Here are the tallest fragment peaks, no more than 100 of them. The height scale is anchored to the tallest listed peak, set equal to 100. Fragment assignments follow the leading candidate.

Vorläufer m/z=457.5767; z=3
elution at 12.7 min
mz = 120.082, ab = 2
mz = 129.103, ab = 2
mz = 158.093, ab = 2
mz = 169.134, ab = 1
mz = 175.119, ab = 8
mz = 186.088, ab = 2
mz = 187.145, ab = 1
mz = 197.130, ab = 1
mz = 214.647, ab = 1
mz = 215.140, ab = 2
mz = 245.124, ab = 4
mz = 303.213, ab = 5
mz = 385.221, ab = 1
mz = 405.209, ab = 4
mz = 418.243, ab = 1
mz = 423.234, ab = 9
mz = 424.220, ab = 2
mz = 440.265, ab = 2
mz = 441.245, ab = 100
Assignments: 175.119 -> y1 +R, 303.213 -> y2 +K, 418.243 -> y3 +D, 186.088 -> b2 +AN, 158.093 -> a2, 120.082 -> immonium F
Peptide: ANLHQFEIDKR 0.90
Theoretical neutral mass: 1369.7102 Da; Share of listed intensity explained: 13%; Bond coverage: 4 of 10; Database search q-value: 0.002; Measured neutral mass: 1369.708 Da; Order taken from the database: A1-N2, L3-I8

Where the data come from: Digestion of the proteins employed trypsin. Instrument and fragmentation method: Q Exactive HF, HCD.